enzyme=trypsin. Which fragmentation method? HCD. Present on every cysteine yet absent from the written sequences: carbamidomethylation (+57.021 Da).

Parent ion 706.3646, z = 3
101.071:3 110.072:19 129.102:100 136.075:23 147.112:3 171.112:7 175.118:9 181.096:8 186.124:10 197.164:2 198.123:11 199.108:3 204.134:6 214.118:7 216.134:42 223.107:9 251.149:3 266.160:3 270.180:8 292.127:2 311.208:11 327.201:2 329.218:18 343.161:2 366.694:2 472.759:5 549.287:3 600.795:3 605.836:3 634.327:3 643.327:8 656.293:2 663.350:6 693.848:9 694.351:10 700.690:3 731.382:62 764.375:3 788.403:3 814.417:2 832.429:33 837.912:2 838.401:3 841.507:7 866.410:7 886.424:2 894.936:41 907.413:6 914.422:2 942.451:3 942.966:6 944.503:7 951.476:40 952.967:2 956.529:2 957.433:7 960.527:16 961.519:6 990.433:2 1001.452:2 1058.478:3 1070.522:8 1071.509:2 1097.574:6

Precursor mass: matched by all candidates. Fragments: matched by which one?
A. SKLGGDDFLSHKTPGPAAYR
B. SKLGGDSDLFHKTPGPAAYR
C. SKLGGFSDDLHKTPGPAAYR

Choice C (SKLGGFSDDLHKTPGPAAYR). b and y ions matched in the spectrum: 15 for A, 15 for B and 18 for C.

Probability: 0.99
Peak labels:
mz,ion
175.118,y1 +R
634.327,y6
731.382,y7 +P
832.429,y8 +T
960.527,y9 +K
1097.574,y10 +H
549.287,y10(2+)
605.836,y11(2+) +L
663.350,y12(2+) +D
764.375,y14(2+) +SD
837.912,y15(2+) +F
894.936,y17(2+) +GG
951.476,y18(2+) +L
216.134,b2 +SK
329.218,b3 +L
907.413,b9
643.327,b12(2+) +LHK
693.848,b13(2+) +T
814.417,y8-18
886.424,y17-17(2+)
942.966,y18-17(2+)
198.123,b2-18
199.108,b2-17
311.208,b3-18
700.690,parent-17(3+)
171.112,LG internal
251.149,LH internal
266.160,HK internal
292.127,GFS internal
327.201,KTP internal
110.072,imm(H)
136.075,imm(Y)
694.351,b13(2+) iso1